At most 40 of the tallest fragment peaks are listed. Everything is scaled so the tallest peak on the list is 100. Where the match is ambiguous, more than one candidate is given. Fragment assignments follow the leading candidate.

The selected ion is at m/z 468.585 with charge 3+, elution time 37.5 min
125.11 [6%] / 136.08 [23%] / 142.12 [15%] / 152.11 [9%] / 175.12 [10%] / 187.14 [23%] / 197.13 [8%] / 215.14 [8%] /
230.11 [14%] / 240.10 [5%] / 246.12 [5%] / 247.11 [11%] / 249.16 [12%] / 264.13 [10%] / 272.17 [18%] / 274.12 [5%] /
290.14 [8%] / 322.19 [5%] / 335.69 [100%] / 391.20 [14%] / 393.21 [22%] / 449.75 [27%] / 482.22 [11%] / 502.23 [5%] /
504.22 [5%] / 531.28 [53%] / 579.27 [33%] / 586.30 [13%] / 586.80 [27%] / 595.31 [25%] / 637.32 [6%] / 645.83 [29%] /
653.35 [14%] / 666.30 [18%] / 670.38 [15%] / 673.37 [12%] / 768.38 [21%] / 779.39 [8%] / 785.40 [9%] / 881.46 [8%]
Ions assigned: 175.12 (y1), 272.17 (y2), 670.38 (y6), 335.69 (y6^2+), 785.40 (y7), 393.21 (y7^2+), 449.75 (y8^2+), 531.28 (y9^2+), 595.31 (y10^2+), 645.83 (y11^2+), 215.14 (b2), 653.35 (y6-17), 768.38 (y7-17), 881.46 (y8-17), 586.30 (y10-18^2+), 586.80 (y10-17^2+), 637.32 (y11-17^2+), 197.13 (b2-18), 187.14 (a2), 230.11 (internal TQ), 136.08 (Y immonium)
Top candidate: LTQYIDGQGRPR [0.99]
Elemental formula: C60H98N20O19
Calculated monoisotopic mass: 1402.7317 Da
Backbone bonds with an ion: 8 of 11
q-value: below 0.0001
Order taken from the database: G7-R10

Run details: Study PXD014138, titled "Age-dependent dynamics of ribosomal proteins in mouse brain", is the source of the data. In terms of species, the sample is from Mus musculus. Experimental condition: strain: CD-1 IGS. The proteins had been digested by trypsin. Mass spectrometer: Orbitrap Fusion.